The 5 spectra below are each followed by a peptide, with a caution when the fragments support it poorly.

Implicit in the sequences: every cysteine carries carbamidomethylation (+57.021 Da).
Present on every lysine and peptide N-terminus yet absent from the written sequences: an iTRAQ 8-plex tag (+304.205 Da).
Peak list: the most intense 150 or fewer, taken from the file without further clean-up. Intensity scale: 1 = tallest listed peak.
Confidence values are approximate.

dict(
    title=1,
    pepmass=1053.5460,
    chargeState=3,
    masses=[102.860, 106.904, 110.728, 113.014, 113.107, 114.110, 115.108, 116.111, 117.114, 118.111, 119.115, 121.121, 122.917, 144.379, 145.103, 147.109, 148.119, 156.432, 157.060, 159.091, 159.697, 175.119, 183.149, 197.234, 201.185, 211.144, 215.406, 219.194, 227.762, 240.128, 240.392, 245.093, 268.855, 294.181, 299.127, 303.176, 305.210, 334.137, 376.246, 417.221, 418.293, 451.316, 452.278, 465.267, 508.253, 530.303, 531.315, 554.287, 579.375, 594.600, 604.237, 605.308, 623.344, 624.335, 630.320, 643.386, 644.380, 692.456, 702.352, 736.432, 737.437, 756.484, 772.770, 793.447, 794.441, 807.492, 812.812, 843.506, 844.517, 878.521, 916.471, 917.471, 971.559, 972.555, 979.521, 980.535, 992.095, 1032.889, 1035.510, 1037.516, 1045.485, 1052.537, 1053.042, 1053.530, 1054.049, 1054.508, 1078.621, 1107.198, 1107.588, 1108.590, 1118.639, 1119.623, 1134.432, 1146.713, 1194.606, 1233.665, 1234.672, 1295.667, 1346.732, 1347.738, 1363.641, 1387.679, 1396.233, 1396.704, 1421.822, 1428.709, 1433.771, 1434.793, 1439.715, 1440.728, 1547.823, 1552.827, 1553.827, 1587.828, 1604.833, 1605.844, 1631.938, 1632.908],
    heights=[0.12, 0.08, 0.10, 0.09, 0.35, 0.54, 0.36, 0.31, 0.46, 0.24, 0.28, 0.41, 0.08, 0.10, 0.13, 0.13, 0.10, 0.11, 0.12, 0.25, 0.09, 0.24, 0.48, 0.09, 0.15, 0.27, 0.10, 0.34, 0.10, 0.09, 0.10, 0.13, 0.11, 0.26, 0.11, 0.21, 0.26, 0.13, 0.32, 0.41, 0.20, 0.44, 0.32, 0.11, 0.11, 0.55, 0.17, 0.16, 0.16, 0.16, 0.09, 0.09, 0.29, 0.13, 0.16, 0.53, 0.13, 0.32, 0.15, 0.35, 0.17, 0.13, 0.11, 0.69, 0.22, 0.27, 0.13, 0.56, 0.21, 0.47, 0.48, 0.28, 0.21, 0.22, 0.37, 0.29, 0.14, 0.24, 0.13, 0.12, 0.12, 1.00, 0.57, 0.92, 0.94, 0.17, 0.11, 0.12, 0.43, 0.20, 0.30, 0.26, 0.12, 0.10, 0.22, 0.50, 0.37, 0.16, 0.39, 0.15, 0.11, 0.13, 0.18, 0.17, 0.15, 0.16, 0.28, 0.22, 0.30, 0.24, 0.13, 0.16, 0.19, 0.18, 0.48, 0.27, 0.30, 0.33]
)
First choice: FGNLGWQSTSGIGNSLDFQSIILNGAR with an M+2 precursor (95%)
Peak annotations: 113.107 [reporter], 114.110 [reporter], 115.108 [reporter], 116.111 [reporter], 117.114 [reporter], 118.111 [reporter], 119.115 [reporter], 121.121 [reporter], 159.091 [imm. W], 175.119 [y(1)], 303.176 [y(3)], 305.210 [cleaved tag], 417.221 [y(4)], 452.278 [b(1)], 530.303 [y(5)], 623.344 [b(3)], 643.386 [y(6)], 736.432 [b(4)], 737.437 [b(4) M+1], 756.484 [y(7)], 793.447 [b(5)], 843.506 [y(8)], 844.517 [y(8) M+1], 971.559 [y(9)], 972.555 [y(9) M+1], 979.521 [b(6)], 1107.588 [b(7)], 1108.590 [b(7) M+1], 1118.639 [y(10)], 1194.606 [b(8)], 1233.665 [y(11)], 1234.672 [y(11) M+1], 1295.667 [b(9)], 1346.732 [y(12)], 1347.738 [y(12) M+1], 1433.771 [y(13)], 1439.715 [b(11)], 1440.728 [b(11) M+1], 1547.823 [y(14)], 1552.827 [b(12)], 1553.827 [b(12) M+1], 1587.828 [y(15)-NH3], 1604.833 [y(15)], 1605.844 [y(15) M+1]

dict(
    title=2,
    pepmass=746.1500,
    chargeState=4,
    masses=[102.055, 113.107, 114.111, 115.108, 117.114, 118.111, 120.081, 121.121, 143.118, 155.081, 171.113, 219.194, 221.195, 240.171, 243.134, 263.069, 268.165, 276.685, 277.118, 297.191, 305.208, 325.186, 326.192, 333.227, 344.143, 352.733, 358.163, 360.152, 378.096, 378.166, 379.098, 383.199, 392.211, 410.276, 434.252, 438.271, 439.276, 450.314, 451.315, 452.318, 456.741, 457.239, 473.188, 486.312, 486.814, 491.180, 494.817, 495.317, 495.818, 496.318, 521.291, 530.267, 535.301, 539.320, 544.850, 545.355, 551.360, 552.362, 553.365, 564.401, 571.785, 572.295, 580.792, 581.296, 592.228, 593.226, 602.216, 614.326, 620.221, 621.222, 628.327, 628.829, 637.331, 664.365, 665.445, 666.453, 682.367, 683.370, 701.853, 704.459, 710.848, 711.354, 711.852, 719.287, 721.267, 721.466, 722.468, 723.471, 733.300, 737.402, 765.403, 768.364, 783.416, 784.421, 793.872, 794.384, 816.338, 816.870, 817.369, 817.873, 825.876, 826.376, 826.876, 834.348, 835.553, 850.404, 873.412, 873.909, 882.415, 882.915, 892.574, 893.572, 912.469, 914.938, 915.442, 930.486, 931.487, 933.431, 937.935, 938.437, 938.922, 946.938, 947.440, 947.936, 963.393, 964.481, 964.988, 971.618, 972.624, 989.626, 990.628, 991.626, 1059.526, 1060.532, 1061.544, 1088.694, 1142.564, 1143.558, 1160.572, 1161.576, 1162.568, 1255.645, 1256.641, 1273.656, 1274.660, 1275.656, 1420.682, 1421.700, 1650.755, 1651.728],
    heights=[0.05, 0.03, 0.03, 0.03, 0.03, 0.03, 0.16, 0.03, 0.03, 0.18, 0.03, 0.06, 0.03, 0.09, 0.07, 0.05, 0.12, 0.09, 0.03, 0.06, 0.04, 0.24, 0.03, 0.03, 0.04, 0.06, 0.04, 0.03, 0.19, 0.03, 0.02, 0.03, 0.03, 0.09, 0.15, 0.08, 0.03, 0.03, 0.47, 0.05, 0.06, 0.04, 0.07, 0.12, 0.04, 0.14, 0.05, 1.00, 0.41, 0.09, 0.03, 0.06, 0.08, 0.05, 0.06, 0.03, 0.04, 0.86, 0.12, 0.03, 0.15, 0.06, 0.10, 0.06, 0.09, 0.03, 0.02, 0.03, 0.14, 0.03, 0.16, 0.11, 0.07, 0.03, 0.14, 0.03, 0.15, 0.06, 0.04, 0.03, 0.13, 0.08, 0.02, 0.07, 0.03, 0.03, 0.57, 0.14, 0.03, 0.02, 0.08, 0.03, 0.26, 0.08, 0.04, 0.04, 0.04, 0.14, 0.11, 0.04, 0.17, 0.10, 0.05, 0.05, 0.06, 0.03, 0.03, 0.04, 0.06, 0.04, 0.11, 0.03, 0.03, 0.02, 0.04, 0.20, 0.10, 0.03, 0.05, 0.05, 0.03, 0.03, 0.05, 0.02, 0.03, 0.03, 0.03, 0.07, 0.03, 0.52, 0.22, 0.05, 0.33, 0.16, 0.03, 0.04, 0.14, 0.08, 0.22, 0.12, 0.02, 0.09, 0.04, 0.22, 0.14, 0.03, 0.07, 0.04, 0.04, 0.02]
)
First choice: ETFTFETLM[Oxidation]DDLEVPGLGLTK with an M+1 precursor (99%)
Peak annotations: 102.055 [imm. E], 113.107 [reporter], 114.111 [reporter], 115.108 [reporter], 117.114 [reporter], 118.111 [reporter], 121.121 [reporter], 143.118 [internal GL-CO], 155.081 [internal PG], 171.113 [internal GL], 243.134 [internal LE], 263.069 [internal M[Oxidation]D], 268.165 [internal PGL], 276.685 [y(2)++], 277.118 [internal FE], 325.186 [internal PGLG], 326.192 [internal PGLG M+1], 333.227 [y(3)++], 344.143 [internal DDL], 352.733 [y(4)-H2O++], 360.152 [internal TFE-H2O], 378.096 [internal M[Oxidation]DD], 378.166 [internal TFE], 379.098 [internal M[Oxidation]DD M+1], 434.252 [b(1)], 438.271 [internal PGLGL], 439.276 [internal PGLGL M+1], 451.315 [y(1)], 452.318 [y(1) M+1], 473.188 [internal DDLE], 486.312 [y(7)-H2O++], 486.814 [y(7)-H2O++ M+1], 491.180 [internal LM[Oxidation]DD], 495.317 [y(7)++], 495.818 [y(7)++ M+1], 496.318 [y(7)++ M+2], 535.301 [b(2)], 539.320 [internal PGLGLT], 544.850 [y(8)++], 545.355 [y(8)++ M+1], 552.362 [y(2)], 553.365 [y(2) M+1], 665.445 [y(3)], 666.453 [y(3) M+1], 682.367 [b(3)], 683.370 [b(3) M+1], 704.459 [y(4)-H2O], 722.468 [y(4)], 723.471 [y(4) M+1], 765.403 [b(4)-H2O], 783.416 [b(4)], 784.421 [b(4) M+1], 835.553 [y(5)], 892.574 [y(6)], 893.572 [y(6) M+1], 912.469 [b(5)-H2O], 930.486 [b(5)], 931.487 [b(5) M+1], 971.618 [y(7)-H2O], 972.624 [y(7)-H2O M+1], 989.626 [y(7)], 990.628 [y(7) M+1], 991.626 [y(7) M+2], 1059.526 [b(6)], 1060.532 [b(6) M+1], 1061.544 [b(6) M+2], 1088.694 [y(8)], 1142.564 [b(7)-H2O], 1143.558 [b(7)-H2O M+1], 1160.572 [b(7)], 1161.576 [b(7) M+1], 1255.645 [b(8)-H2O], 1256.641 [b(8)-H2O M+1], 1273.656 [b(8)], 1274.660 [b(8) M+1], 1275.656 [b(8) M+2], 1420.682 [b(9)], 1650.755 [b(11)]

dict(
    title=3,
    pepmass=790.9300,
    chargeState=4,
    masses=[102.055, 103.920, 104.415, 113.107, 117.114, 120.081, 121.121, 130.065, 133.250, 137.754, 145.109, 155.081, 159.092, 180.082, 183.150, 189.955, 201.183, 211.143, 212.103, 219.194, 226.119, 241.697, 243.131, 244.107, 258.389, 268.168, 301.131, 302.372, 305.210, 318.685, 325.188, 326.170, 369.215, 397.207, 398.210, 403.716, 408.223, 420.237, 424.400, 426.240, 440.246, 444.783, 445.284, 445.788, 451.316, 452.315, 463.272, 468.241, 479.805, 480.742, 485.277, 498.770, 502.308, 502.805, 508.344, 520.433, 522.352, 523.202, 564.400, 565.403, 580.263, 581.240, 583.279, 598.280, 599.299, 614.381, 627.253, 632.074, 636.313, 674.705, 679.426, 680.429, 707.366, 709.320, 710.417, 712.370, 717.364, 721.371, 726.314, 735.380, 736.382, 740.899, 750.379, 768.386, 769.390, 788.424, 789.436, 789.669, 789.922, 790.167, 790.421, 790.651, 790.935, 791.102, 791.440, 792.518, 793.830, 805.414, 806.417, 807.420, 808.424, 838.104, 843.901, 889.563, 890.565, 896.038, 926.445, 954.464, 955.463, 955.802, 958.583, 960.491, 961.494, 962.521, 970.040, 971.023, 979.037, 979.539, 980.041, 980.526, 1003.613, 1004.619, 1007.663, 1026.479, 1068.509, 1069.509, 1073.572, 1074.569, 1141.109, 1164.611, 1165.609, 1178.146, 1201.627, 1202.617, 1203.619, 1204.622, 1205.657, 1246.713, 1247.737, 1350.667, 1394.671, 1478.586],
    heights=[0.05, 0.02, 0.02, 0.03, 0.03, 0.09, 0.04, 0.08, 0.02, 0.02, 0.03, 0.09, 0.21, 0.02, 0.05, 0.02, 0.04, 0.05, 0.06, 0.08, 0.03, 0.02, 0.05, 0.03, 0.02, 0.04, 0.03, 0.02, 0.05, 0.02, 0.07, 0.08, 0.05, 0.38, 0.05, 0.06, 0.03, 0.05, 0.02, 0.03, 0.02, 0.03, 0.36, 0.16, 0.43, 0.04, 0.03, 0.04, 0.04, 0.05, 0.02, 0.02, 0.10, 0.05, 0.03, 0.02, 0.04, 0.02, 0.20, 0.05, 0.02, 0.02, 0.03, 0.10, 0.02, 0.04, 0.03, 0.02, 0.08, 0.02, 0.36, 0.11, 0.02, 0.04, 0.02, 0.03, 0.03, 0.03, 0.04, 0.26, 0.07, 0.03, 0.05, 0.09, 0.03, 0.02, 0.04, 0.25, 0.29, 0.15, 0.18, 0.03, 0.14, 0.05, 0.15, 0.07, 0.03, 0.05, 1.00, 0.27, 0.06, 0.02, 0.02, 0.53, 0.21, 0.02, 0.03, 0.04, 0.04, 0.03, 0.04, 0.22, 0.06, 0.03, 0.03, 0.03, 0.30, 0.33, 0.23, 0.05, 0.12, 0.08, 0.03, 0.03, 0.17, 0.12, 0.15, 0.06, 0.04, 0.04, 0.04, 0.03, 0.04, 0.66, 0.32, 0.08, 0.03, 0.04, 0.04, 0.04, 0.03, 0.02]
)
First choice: DESVAPGLQ[Deamidated]PGGLTGDLGWNPLDIK with an M+2 precursor (55%); DESVAPGLQPGGLTGDLGWNPLDIK with an M+3 precursor (35%)
Peak annotations (best match): 102.055 [imm. E], 113.107 [reporter], 117.114 [reporter], 121.121 [reporter], 155.081 [internal PG], 159.092 [imm. W], 183.150 [internal PL-CO], 211.143 [internal PL], 212.103 [internal NP], 226.119 [internal APG], 243.131 [internal LQ[Deamidated]], 244.107 [internal GW], 301.131 [internal WN], 305.210 [cleaved tag], 325.188 [internal NPL], 326.170 [internal PLD], 397.207 [internal PGLQ[Deamidated]], 398.210 [internal PGLQ[Deamidated] M+1], 420.237 [b(1)], 445.284 [y(5)++], 445.788 [y(5)++ M+1], 451.316 [y(1)], 452.315 [y(1) M+1], 502.308 [y(6)++], 502.805 [y(6)++ M+1], 564.400 [y(2)], 565.403 [y(2) M+1], 636.313 [b(3)], 679.426 [y(3)], 680.429 [y(3) M+1], 717.364 [b(4)-H2O], 735.380 [b(4)], 736.382 [b(4) M+1], 790.421 [precursor++++], 806.417 [b(5)], 807.420 [b(5) M+1], 808.424 [b(5) M+2], 889.563 [y(5)], 890.565 [y(5) M+1], 960.491 [b(7)], 961.494 [b(7) M+1], 979.037 [y(16)++], 979.539 [y(16)++ M+1], 980.041 [y(16)++ M+2], 1003.613 [y(6)], 1004.619 [y(6) M+1], 1073.572 [b(8)], 1074.569 [b(8) M+1], 1202.617 [b(9)], 1203.619 [b(9) M+1], 1204.622 [b(9) M+2], 1246.713 [y(8)]

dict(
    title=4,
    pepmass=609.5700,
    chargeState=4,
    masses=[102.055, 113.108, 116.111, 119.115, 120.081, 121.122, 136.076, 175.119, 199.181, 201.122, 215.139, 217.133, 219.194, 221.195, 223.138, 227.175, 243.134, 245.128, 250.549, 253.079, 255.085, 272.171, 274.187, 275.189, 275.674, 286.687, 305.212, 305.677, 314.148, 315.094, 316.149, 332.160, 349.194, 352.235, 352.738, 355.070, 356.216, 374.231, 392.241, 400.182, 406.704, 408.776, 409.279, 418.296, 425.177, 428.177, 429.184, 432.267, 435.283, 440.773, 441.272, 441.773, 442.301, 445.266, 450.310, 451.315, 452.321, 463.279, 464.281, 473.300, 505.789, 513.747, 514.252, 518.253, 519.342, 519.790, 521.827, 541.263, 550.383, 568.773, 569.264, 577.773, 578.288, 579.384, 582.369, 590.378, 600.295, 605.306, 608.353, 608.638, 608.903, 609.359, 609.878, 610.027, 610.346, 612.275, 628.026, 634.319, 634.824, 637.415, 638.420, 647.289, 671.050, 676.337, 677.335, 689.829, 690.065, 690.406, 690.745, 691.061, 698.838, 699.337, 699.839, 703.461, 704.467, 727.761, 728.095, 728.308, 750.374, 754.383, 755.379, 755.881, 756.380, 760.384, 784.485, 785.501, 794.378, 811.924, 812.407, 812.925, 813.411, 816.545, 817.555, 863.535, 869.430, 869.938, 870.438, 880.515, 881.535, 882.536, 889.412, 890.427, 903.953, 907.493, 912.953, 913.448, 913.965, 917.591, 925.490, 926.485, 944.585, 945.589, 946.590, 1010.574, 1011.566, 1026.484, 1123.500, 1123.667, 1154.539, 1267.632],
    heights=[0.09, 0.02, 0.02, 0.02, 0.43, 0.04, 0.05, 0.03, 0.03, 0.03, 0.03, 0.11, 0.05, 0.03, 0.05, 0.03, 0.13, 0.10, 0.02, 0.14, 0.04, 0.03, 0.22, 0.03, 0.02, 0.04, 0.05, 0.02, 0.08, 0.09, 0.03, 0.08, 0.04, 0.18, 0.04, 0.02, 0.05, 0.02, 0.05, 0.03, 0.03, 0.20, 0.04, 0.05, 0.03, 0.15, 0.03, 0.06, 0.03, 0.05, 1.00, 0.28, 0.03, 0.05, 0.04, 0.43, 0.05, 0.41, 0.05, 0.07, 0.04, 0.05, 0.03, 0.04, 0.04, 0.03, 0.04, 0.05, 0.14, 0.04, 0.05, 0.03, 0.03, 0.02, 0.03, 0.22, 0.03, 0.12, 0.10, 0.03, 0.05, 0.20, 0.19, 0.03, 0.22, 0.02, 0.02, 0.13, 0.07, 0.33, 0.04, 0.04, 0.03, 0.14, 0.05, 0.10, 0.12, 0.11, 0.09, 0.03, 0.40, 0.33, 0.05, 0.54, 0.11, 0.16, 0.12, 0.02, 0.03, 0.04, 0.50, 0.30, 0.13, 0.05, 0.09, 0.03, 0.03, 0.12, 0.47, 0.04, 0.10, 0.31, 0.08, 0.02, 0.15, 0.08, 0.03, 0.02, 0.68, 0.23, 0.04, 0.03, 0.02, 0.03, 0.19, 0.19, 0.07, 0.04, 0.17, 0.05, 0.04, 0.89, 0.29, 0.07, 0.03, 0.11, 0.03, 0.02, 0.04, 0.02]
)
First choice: SAFSDLIEIQHELEEDVR with an M+1 precursor (99%)
Peak annotations: 102.055 [imm. E], 113.108 [reporter], 116.111 [reporter], 119.115 [reporter], 121.122 [reporter], 175.119 [y(1)], 274.187 [y(2)], 275.189 [y(2) M+1], 305.212 [cleaved tag], 316.149 [internal SDL], 356.216 [internal LIE], 392.241 [b(1)], 435.283 [a(2)], 445.266 [b(2)-H2O], 463.279 [b(2)], 464.281 [b(2) M+1], 513.747 [y(8)++], 514.252 [y(8)++ M+1], 518.253 [y(4)], 568.773 [y(9)-H2O++], 569.264 [y(9)-NH3++], 577.773 [y(9)++], 634.319 [y(10)++], 634.824 [y(10)++ M+1], 647.289 [y(5)], 689.829 [y(11)-H2O++], 698.838 [y(11)++], 699.337 [y(11)++ M+1], 699.839 [y(11)++ M+2], 755.379 [y(12)++], 755.881 [y(12)++ M+1], 756.380 [y(12)++ M+2], 760.384 [y(6)], 811.924 [y(13)++], 812.407 [b(5)], 813.411 [b(5) M+1], 869.430 [y(14)++], 869.938 [y(14)++ M+1], 870.438 [y(14)++ M+2], 889.412 [y(7)], 903.953 [y(15)-H2O++], 907.493 [b(6)-H2O], 912.953 [y(15)++], 913.448 [y(15)++ M+1], 925.490 [b(6)], 926.485 [b(6) M+1], 1026.484 [y(8)], 1154.539 [y(9)], 1267.632 [y(10)]

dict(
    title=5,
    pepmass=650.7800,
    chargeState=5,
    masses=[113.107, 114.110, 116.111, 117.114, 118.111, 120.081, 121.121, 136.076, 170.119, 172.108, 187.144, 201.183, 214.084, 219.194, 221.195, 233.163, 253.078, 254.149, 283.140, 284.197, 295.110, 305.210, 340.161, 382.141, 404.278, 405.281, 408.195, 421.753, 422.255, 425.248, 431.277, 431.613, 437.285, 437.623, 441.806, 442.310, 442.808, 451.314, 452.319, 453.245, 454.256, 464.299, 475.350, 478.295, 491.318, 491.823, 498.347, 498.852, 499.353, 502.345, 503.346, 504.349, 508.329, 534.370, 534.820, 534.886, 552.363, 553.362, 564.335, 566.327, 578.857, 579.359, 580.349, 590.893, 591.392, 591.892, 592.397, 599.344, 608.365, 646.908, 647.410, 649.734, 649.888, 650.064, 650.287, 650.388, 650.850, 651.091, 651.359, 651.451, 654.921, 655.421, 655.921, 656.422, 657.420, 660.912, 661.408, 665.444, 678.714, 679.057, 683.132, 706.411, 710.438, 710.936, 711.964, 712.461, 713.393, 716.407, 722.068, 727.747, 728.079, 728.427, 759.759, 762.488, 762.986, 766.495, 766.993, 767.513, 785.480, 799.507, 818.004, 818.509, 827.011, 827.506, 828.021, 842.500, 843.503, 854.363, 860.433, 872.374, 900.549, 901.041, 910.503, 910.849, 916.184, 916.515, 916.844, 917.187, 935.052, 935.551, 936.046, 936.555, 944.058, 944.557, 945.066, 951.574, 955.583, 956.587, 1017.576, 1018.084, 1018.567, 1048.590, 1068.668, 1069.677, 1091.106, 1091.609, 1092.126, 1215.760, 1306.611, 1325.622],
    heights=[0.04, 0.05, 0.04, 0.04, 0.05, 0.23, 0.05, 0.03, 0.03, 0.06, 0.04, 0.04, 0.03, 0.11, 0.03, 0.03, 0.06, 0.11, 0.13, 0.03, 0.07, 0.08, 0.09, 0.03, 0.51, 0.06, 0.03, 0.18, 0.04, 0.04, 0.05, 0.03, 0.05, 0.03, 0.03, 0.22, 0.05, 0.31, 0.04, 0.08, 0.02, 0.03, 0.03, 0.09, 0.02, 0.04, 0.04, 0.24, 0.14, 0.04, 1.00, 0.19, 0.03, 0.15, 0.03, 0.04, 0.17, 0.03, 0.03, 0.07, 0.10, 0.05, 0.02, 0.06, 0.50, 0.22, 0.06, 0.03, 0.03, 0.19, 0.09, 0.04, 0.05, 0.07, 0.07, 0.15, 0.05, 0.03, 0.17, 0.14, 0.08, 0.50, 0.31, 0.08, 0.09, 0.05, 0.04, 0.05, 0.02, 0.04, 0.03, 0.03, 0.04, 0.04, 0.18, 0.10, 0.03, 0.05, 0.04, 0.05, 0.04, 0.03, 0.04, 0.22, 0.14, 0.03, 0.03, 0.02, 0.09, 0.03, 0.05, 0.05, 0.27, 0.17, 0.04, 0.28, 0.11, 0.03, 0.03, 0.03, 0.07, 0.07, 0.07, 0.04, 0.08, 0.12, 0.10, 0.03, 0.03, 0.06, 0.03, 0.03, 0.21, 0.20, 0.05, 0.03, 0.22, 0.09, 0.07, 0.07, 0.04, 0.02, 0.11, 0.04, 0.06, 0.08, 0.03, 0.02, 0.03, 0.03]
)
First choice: VVPGQGIIFM[Oxidation]SFETIQNALKK with an M+1 precursor (99%)
Peak annotations: 113.107 [reporter], 114.110 [reporter], 116.111 [reporter], 117.114 [reporter], 118.111 [reporter], 121.121 [reporter], 254.149 [internal VPG], 283.140 [internal PGQ], 284.197 [internal GII], 295.110 [internal FM[Oxidation]], 305.210 [cleaved tag], 340.161 [internal PGQG], 382.141 [internal FM[Oxidation]S], 404.278 [b(1)], 405.281 [b(1) M+1], 408.195 [internal IFM[Oxidation]], 437.285 [y(6)+++], 437.623 [y(6)+++ M+1], 442.310 [y(2)++], 442.808 [y(2)++ M+1], 451.314 [y(1)], 452.319 [y(1) M+1], 453.245 [internal PGQGI], 475.350 [a(2)], 498.852 [y(3)++], 499.353 [y(3)++ M+1], 503.346 [b(2)], 504.349 [b(2) M+1], 534.370 [y(4)++], 566.327 [internal PGQGII], 591.392 [y(5)++], 591.892 [y(5)++ M+1], 592.397 [y(5)++ M+2], 646.908 [y(6)-NH3++], 647.410 [y(6)-NH3++ M+1], 655.421 [y(6)++], 655.921 [y(6)++ M+1], 656.422 [y(6)++ M+2], 657.420 [b(4)], 678.714 [y(12)+++], 711.964 [y(7)++], 712.461 [y(7)++ M+1], 727.747 [y(13)+++], 728.079 [y(13)+++ M+1], 762.488 [y(8)++], 762.986 [y(8)++ M+1], 785.480 [b(5)], 818.004 [y(9)-H2O++], 818.509 [y(9)-H2O++ M+1], 827.011 [y(9)++], 827.506 [y(9)++ M+1], 842.500 [b(6)], 843.503 [b(6) M+1], 900.549 [y(10)++], 916.184 [y(19)+++], 916.515 [y(19)+++ M+1], 916.844 [y(19)+++ M+2], 935.052 [y(11)-H2O++], 935.551 [y(11)-NH3++], 936.046 [y(11)-NH3++ M+1], 936.555 [y(11)-NH3++ M+2], 944.058 [y(11)++], 944.557 [y(11)++ M+1], 945.066 [y(11)++ M+2], 955.583 [b(7)], 956.587 [b(7) M+1], 1017.576 [y(12)++], 1018.084 [y(12)++ M+1], 1068.668 [b(8)], 1069.677 [b(8) M+1], 1091.106 [y(13)++], 1091.609 [y(13)++ M+1]

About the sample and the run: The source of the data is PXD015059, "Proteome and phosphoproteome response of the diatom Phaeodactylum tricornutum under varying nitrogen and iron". organism=Phaeodactylum tricornutum. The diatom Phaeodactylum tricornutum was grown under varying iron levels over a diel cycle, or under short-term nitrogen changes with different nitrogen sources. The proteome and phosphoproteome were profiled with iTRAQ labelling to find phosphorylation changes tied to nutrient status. The peptides result from digestion with trypsin. Acquisition instrument: LTQ Orbitrap Velos.